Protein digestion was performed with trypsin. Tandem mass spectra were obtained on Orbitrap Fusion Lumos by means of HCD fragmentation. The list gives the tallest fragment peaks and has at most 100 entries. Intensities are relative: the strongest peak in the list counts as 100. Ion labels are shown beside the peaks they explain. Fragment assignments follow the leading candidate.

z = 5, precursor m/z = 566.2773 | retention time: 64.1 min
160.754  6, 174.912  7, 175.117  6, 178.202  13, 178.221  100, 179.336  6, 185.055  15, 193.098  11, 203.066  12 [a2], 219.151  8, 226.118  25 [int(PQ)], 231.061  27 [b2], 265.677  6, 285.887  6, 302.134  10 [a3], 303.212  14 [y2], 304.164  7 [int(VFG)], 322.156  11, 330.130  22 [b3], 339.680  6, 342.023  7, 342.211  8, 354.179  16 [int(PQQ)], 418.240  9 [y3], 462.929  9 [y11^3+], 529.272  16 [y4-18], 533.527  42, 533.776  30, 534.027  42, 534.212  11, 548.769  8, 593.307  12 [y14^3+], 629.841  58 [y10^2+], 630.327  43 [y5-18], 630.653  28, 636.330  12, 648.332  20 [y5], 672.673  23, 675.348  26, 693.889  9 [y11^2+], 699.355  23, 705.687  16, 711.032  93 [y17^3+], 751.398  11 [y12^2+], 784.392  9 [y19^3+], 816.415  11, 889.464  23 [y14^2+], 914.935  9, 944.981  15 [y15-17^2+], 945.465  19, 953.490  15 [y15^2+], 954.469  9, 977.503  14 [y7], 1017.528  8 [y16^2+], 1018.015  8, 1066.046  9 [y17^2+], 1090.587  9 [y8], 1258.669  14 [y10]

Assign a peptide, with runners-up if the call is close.
DDVFGYPQQFEDKPALSK[GG]TEDRK, 0.99

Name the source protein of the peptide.
Ubiquitin carboxyl-terminal hydrolase 9X (USP9X, Q93008), residues 1615 to 1637.